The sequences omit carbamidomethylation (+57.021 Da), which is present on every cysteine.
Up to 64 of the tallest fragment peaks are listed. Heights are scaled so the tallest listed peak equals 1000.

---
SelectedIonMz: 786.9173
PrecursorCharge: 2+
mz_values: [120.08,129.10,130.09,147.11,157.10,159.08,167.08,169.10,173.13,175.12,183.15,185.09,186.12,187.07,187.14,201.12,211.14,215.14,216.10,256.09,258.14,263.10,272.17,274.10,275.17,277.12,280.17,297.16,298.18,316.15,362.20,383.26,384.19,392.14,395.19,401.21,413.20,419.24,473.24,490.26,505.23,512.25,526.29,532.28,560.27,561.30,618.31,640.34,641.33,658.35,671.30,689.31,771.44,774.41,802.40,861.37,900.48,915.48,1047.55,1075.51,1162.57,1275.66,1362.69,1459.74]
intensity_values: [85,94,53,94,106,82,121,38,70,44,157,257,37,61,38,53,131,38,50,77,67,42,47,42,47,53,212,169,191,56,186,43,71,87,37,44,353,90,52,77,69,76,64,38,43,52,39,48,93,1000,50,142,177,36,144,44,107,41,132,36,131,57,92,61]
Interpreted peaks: 147.11 is y1+; 275.17 is y2+; 362.20 is y3+; 490.26 is y4+; 561.30 is y5+; 658.35 is y6+; 771.44 is y7+; 900.48 is y8+; 1047.55 is y9+; 1162.57 is y10+; 1275.66 is y11+; 1362.69 is y12+; 1459.74 is y13+; 211.14 is b2+; 298.18 is b3+; 526.29 is b5+; 802.40 is b7+; 915.48 is b8+; 129.10 is y1-H2O+; 130.09 is y1-NH3+; 258.14 is y2-NH3+; 473.24 is y4-NH3+; 640.34 is y6-H2O+; 641.33 is y6-NH3+; 280.17 is b3-H2O+; 183.15 is a2+; 774.41 is a7+; 157.10 is PS-CO internal; 167.08 is PS-H2O internal; 169.10 is PA internal; 173.13 is SL-CO internal; 185.09 is PS internal; 201.12 is SL internal; 216.10 is QS internal; 263.10 is DF internal; 277.12 is FE internal; 297.16 is PAQ internal; 316.15 is SLD internal; 384.19 is PAQS internal; 392.14 is DFE internal; 413.20 is PSLD internal; 505.23 is LDFE internal; 512.25 is PAQSQ internal; 560.27 is PSLDF internal; 689.31 is PSLDFE internal; 120.08 is immonium F
Plausible peptides:
1. IPSLDFEIPAQSQK (very high, 99%)
Elemental formula: C71H113N17O23
Monoisotopic mass: 1571.8195 Da
Backbone bonds with an ion: 13 of 13
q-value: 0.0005
Observed mass: 1571.820 Da

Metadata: The study's record names Spodoptera frugiperda and Trichoplusia ni. Sample conditions: strain: Sf21; material: cells; extract: tryptic peptides, high pH reversed-phase prefractionated; method: MaxQuant Andromeda peak list, HCD FTMS. Proteolytic enzyme: trypsin. Peaks come from MaxQuant's processed lists, in which most multiply charged fragments are given as 1+.